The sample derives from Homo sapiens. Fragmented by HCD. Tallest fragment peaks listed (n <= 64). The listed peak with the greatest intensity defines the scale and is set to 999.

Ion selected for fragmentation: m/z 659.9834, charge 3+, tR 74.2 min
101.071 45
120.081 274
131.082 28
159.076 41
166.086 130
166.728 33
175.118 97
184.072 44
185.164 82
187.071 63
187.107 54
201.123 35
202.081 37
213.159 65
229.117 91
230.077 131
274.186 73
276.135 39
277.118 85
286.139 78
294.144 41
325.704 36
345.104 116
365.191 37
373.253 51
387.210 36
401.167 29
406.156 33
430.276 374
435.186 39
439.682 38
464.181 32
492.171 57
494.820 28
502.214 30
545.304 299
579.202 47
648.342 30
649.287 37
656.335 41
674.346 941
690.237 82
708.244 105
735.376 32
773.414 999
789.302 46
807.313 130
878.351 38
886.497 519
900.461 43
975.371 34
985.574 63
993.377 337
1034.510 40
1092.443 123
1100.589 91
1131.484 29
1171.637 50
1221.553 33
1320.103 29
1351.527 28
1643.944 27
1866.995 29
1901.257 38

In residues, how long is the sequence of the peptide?
The peptide has 18 residues.

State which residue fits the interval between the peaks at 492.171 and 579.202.
The residue matching the gap of 87.031 is serine (S), residue mass 87.032.

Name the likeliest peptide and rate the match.
NDDFSEVADVLVEDGVVR, probability 0.99

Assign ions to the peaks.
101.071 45 unassigned
120.081 274 immonium F
131.082 28 unassigned
159.076 41 internal-AD-CO
166.086 130 unassigned
166.728 33 unassigned
175.118 97 y1+
184.072 44 unassigned
185.164 82 internal-VL-CO
187.071 63 internal-AD
187.107 54 unassigned
201.123 35 internal-EV-CO
202.081 37 a2+
213.159 65 internal-VL
229.117 91 internal-EV
230.077 131 b2+
274.186 73 y2+
276.135 39 unassigned
277.118 85 unassigned
286.139 78 internal-VAD
294.144 41 unassigned
325.704 36 unassigned
345.104 116 b3+
365.191 37 unassigned
373.253 51 y3+
387.210 36 y7++
401.167 29 internal-VEDG
406.156 33 unassigned
430.276 374 y4+
435.186 39 unassigned
439.682 38 unassigned
464.181 32 unassigned
492.171 57 b4+
494.820 28 unassigned
502.214 30 unassigned
545.304 299 y5+
579.202 47 b5+
648.342 30 unassigned
649.287 37 unassigned
656.335 41 y6-H2O+
674.346 941 y6+
690.237 82 b6-H2O+
708.244 105 b6+
735.376 32 y14-NH3++
773.414 999 y7+
789.302 46 b7-H2O+
807.313 130 b7+
878.351 38 b8+
886.497 519 y8+
900.461 43 unassigned
975.371 34 b9-H2O+
985.574 63 y9+
993.377 337 b9+
1034.510 40 unassigned
1092.443 123 b10+
1100.589 91 y10+
1131.484 29 unassigned
1171.637 50 y11+
1221.553 33 unassigned
1320.103 29 unassigned
1351.527 28 unassigned
1643.944 27 unassigned
1866.995 29 unassigned
1901.257 38 unassigned